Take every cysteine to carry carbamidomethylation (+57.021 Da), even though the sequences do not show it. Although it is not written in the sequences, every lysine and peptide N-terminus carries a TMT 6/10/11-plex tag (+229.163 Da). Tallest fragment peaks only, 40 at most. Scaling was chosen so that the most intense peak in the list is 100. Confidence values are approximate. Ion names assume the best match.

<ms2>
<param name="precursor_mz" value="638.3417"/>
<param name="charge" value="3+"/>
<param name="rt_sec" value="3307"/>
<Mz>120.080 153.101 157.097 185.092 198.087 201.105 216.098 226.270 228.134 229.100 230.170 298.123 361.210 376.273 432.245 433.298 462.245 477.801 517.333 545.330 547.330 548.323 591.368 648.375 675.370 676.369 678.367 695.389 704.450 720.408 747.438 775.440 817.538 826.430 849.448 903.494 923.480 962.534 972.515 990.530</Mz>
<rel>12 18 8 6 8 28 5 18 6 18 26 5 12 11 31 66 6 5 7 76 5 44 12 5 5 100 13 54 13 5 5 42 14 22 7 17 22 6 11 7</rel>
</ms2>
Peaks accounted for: y1 (376.273), y2 (433.298), y3 (548.323), y4 (695.389), y5 (826.430), y6 (923.480), y6(2+) (462.245), b1 (361.210), b2 (432.245), b3 (545.330), b4 (676.369), b5 (775.440), b6 (903.494), b7 (990.530), y4-NH3 (678.367), b7-H2O (972.515), a3 (517.333), a4 (648.375), a5 (747.438), a7 (962.534), SP-CO internal (157.097), SP internal (185.092), QS-H2O internal (198.087), PM-CO internal (201.105), QS internal (216.098), VQ internal (228.134), PM internal (229.100), Imm-F (120.080), whole tag (230.170)
Peptide: MAIMVQSPMFDGK
ID confidence: confident, 99%
Modifications: only the fixed ones | Calculated monoisotopic mass: 1912.0026 Da | Matched intensity: 86% | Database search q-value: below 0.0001 | Protein: Poly [ADP-ribose] polymerase 1 (PARP1, P09874) | Position in protein: 35-47 | Measured neutral mass: 1912.003 Da | Order not shown by the fragments: none

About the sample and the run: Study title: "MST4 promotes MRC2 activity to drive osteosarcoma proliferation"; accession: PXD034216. Derived from Homo sapiens. Protease used: trypsin. Fragmentation by HCD; spectra measured on Orbitrap Fusion.